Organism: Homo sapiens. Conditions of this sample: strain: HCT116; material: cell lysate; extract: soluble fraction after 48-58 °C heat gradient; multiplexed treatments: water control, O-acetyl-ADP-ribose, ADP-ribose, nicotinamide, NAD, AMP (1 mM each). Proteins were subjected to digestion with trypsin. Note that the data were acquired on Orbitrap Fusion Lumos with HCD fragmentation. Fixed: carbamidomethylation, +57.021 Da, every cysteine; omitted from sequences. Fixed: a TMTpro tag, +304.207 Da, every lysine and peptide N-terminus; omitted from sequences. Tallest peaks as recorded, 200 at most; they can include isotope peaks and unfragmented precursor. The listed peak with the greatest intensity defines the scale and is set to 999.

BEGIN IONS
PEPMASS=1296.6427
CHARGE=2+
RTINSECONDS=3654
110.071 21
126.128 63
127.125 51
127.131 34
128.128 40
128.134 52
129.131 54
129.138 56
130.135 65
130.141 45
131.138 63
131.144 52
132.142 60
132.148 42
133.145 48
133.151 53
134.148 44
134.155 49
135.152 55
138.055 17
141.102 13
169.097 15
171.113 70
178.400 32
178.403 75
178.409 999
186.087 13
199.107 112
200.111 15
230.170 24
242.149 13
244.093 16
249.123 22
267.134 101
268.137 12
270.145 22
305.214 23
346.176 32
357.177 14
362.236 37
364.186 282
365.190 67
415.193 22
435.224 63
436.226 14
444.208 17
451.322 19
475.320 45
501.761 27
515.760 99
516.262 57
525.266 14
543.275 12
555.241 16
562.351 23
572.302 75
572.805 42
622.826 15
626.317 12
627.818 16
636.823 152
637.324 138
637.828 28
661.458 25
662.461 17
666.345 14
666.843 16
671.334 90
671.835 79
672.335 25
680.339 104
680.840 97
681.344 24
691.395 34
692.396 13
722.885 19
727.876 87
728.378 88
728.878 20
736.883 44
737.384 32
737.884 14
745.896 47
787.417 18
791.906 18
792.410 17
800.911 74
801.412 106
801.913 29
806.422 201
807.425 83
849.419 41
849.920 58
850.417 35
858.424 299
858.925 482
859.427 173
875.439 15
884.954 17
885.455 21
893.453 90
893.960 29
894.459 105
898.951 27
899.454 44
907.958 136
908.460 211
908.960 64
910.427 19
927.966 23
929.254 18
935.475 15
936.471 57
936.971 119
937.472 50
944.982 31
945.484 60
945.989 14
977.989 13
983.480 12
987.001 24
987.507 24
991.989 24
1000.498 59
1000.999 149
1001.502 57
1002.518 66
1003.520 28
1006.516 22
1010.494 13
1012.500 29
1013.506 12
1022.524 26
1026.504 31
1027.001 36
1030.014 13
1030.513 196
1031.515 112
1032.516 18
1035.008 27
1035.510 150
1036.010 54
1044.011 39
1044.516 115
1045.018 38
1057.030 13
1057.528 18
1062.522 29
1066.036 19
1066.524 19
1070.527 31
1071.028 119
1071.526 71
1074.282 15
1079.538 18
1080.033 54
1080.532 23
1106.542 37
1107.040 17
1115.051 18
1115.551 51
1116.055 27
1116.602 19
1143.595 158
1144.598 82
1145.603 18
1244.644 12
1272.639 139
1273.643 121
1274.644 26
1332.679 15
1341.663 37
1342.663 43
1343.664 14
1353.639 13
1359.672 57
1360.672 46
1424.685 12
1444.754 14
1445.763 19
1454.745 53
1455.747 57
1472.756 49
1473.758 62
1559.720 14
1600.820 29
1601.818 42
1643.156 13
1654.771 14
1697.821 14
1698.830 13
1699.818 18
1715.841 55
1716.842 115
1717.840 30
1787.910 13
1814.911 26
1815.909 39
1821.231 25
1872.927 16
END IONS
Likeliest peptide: GISEDSHLESLQDVGQSAAPTF
Est. probability: 0.99
Bond coverage: 20 of 21 | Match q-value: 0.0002 | Protein: Microtubule-associated protein 4 (MAP4, P27816) | Protein positions: 600-621 | Cleavage: one end was not made by the enzyme
Assignments: immonium H at 110.071, tag reporter at 126.128, tag reporter at 127.125, tag reporter at 127.131, tag reporter at 128.128, tag reporter at 128.134, tag reporter at 129.131, tag reporter at 129.138, tag reporter at 130.135, tag reporter at 130.141, tag reporter at 131.138, tag reporter at 131.144, tag reporter at 132.142, tag reporter at 132.148, tag reporter at 133.145, tag reporter at 133.151, tag reporter at 134.148, tag reporter at 134.155, tag reporter at 135.152, internal AP-CO at 141.102, internal AP at 169.097, internal PT-CO at 171.113, internal GQ at 186.087, internal PT at 199.107, internal PT isotope at 200.111, internal LQ at 242.149, internal QD at 244.093, y2-H2O at 249.123, y2 at 267.134, y2 isotope at 268.137, internal APT at 270.145, whole tag at 305.214, y3-H2O at 346.176, internal LQD at 357.177, b1 at 362.236, y3 at 364.186, y3 isotope at 365.190, y4 at 435.224, y4 isotope at 436.226, internal SLQD at 444.208, b2 at 475.320, b3 at 562.351, b4 at 691.395, b4 isotope at 692.396, b11-H2O++ at 727.876, b11-H2O++ isotope at 728.378, b11-H2O++ 2nd isotope at 728.878, b11++ at 736.883, b11++ isotope at 737.384, b11++ 2nd isotope at 737.884, b12-H2O++ at 791.906, b12-H2O++ isotope at 792.410, b12++ at 800.911, b12++ isotope at 801.412, b12++ 2nd isotope at 801.913, b5 at 806.422, b5 isotope at 807.425, b13-H2O++ at 849.419, b13-H2O++ isotope at 849.920, b13-H2O++ 2nd isotope at 850.417, b13++ at 858.424, b13++ isotope at 858.925, b13++ 2nd isotope at 859.427, b6-H2O at 875.439, b6 at 893.453, b14-H2O++ at 898.951, b14-H2O++ isotope at 899.454, b14++ at 907.958, b14++ isotope at 908.460, b14++ 2nd isotope at 908.960, b15++ at 936.471, b15++ isotope at 936.971, b15++ 2nd isotope at 937.472, b16-NH3++ at 991.989, b16++ at 1000.498, a7 at 1002.518, a7 isotope at 1003.520, b7-H2O at 1012.500, b7-H2O isotope at 1013.506, b7 at 1030.513, b7 isotope at 1031.515, b7 2nd isotope at 1032.516, b17-H2O++ at 1035.008, b17-NH3++ at 1035.510, b17-NH3++ isotope at 1036.010, b17++ at 1044.011, b18-H2O++ at 1070.527, b18-NH3++ at 1071.028, b18-NH3++ isotope at 1071.526, b18++ at 1079.538, b19-NH3++ at 1106.542, b19-NH3++ isotope at 1107.040, b19++ at 1115.051, b8 at 1143.595, b8 isotope at 1144.598, b8 2nd isotope at 1145.603, a9 at 1244.644, b9 at 1272.639, b9 isotope at 1273.643, b9 2nd isotope at 1274.644, b10-H2O at 1341.663, b10-H2O isotope at 1342.663, b10-H2O 2nd isotope at 1343.664, b10 at 1359.672, b10 isotope at 1360.672, a11 at 1444.754, a11 isotope at 1445.763, b11-H2O at 1454.745, b11-H2O isotope at 1455.747, b11 at 1472.756, b11 isotope at 1473.758, b12 at 1600.820, b12 isotope at 1601.818, b13-H2O at 1697.821, b13-H2O isotope at 1698.830, y16 at 1699.818, b13 at 1715.841, b14 at 1814.911, b14 isotope at 1815.909